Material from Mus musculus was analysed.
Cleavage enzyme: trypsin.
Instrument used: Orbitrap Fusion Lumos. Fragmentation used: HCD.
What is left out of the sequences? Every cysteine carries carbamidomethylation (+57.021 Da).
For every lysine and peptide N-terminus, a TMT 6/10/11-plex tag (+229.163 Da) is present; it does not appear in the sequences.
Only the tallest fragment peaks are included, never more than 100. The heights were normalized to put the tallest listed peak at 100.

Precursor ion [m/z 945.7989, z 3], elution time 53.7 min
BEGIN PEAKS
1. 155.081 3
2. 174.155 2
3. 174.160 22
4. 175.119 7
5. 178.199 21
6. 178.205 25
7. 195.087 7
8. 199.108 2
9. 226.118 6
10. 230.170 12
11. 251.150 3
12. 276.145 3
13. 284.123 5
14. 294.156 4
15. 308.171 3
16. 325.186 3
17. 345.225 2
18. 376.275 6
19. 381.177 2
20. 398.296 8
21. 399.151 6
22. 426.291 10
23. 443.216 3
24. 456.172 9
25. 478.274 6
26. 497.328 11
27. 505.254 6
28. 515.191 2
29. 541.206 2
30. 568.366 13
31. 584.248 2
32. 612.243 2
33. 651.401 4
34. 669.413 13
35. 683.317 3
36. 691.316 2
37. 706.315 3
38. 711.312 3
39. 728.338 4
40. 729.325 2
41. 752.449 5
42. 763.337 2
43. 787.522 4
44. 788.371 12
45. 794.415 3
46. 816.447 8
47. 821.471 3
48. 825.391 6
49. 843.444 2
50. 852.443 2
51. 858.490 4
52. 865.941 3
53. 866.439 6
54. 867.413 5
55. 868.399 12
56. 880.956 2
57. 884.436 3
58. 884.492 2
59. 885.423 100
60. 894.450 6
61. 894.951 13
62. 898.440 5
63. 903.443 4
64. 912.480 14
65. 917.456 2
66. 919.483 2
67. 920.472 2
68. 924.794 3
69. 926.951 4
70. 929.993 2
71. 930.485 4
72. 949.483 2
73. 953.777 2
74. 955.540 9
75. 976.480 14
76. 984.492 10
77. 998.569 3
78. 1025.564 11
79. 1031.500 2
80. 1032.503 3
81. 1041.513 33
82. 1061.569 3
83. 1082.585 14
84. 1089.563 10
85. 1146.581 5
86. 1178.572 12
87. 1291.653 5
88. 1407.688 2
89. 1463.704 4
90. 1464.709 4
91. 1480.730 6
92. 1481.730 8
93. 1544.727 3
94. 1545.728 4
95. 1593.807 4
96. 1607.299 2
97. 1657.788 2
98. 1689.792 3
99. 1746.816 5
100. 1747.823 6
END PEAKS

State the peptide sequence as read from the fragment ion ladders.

Precursor m/z = 945.7989, charge = 3+, neutral mass = 2834.375 Da.

The y series is read from the C-terminus and starts from water plus a proton (19.018):
y1 175.119: +156.101 = R
y3 345.225: +170.106 = a gap that could be A + V, or G + L/I
y4 505.254: +160.029 = C(+57.02)
y? 691.316: +186.062 = a gap that could be W, or A + D, or E + G
y? 788.371: +97.055 = P
y? 885.423: +97.052 = P
y? 984.492: +99.069 = V
y? 1041.513: +57.021 = G
y? 1178.572: +137.059 = H
y? 1291.653: +113.081 = L/I
y? 1463.704: +172.051 = a gap that could be D + G
y? 1689.792: +226.088 = a gap that could be E + P
y? 1746.816: +57.024 = G
What is left from the last y ion to MH+: 1088.57 = a stretch that the mass alone does not identify

We read the b series from the N-terminus, starting from a proton (1.007):
b2 426.291: +425.284 = a gap that could be P + V, after taking off the terminal +229.16
b3 497.328: +71.037 = A
b4 568.366: +71.038 = A
b5 669.413: +101.047 = T
b6 816.447: +147.034 = M(+15.99)
b7 976.480: +160.033 = C(+57.02)
b8 1089.563: +113.083 = L/I
b9 1146.581: +57.018 = G
b? 1544.727: +398.146 = a stretch that the mass alone does not identify

Putting the steps together: [gap 425.284]AATM[+15.9949]CLG[gap 226.088][gap 172.051]LHGVPP[gap 186.062]C[gap 170.106]R. This is not a full sequence. I and L are not distinguished.

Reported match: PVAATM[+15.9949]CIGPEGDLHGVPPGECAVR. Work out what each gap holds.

The gap of 425.284 is [+229.1629]-PV, calculated 425.284.
The gap of 226.088 is PE, calculated 226.095.
The gap of 172.051 is GD, calculated 172.048.
The gap of 186.062 is GE, calculated 186.064.
The gap of 170.106 is AV, calculated 170.106.
Its calculated mass is 2834.372 Da, and the precursor gives 2834.375.

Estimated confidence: very strong, 99%
Peak labels:
  155.08 internal-GP
  175.12 y1
  195.09 internal-HG
  230.17 cleaved tag
  251.15 internal-LH
  284.12 internal-GPE
  294.16 internal-HGV
  308.17 internal-LHG
  345.23 y3
  381.18 internal-PPGE
  398.30 a2
  399.15 internal-PEGD
  426.29 b2
  443.22 y8^2+
  497.33 b3
  505.25 y4
  515.19 internal-PGECA
  541.21 internal-PPGEC
  568.37 b4
  612.24 internal-PPGECA
  651.40 b5-H2O
  669.41 b5
  691.32 y6
  752.45 b6-CH4SO
  788.37 y7
  816.45 b6
  867.41 y8-H2O
  868.40 y8-NH3
  885.42 y8
  912.48 b7-CH4SO
  976.48 b7
  984.49 y9
  1025.56 b8-CH4SO
  1041.51 y10
  1061.57 a8
  1082.59 b9-CH4SO
  1089.56 b8
  1146.58 b9
  1178.57 y11
  1291.65 y12
  1463.70 y14
  1464.71 y14 isotope
  1480.73 b13-CH4SO
  1481.73 b13-CH4SO isotope
  1544.73 b13
  1545.73 b13 isotope
  1593.81 b14-CH4SO
  1689.79 y16
  1746.82 y17
  1747.82 y17 isotope